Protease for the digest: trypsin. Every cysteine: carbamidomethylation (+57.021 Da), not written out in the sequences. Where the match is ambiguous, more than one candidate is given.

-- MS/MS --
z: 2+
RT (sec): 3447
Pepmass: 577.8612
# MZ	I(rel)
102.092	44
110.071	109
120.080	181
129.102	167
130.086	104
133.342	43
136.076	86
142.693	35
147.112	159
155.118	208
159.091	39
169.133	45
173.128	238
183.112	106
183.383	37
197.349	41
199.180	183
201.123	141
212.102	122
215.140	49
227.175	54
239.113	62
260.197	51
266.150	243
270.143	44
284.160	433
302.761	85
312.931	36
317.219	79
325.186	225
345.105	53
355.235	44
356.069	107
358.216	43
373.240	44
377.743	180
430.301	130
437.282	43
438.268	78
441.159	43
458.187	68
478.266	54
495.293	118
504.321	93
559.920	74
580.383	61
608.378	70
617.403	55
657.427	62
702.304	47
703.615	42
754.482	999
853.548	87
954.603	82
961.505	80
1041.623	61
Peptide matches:
#1 LSTVPNIIGIK: 0.99
Modified residues: none | Bonds covered: 9 of 10 | Residues the ladder does not order: N6-I7
Annotated peaks:
147.11,y1
260.20,y2
317.22,y3
430.30,y4
657.43,y6
754.48,y7
377.74,y7^2+
853.55,y8
954.60,y9
1041.62,y10
201.12,b2
129.10,y1-H2O
130.09,y1-NH3
183.11,b2-H2O
284.16,b3-H2O
173.13,a2
199.18,internal II-CO
212.10,internal PN
227.18,internal II
325.19,internal PNI
438.27,internal PNII
495.29,internal PNIIG
608.38,internal PNIIGI